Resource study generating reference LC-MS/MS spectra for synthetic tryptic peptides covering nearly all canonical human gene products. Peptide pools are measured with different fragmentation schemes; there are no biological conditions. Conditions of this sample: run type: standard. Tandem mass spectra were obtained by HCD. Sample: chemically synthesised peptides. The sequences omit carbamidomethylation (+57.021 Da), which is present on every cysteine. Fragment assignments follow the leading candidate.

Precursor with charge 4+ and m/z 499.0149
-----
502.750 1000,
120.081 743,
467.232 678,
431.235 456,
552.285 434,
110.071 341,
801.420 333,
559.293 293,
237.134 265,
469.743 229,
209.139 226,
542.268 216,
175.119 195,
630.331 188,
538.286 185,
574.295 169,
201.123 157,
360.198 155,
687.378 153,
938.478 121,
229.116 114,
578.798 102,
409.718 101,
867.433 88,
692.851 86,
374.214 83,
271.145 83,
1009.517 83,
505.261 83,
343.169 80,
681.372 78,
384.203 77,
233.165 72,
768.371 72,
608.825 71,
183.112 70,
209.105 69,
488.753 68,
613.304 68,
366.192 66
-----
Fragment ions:
175.119,y1
360.198,y3
431.235,y4
559.293,y5
630.331,y6
237.134,b2
384.203,b3
681.372,b6
409.718,b7++
467.232,b8++
502.750,b9++
552.285,b10++
608.825,b11++
343.169,y3-NH3
542.268,y5-NH3
613.304,y6-NH3
366.192,b3-H2O
209.139,a2
183.112,internal SI-H2O
201.123,internal SI
110.071,H immonium
120.081,F immonium
Ranking:
* HVFPSIHDAVLFAQANAR - very high, 99%
Modified residues: none
Calculated mass: 1992.0330 Da
Intensity explained: 73%
Measured neutral mass: 1992.030 Da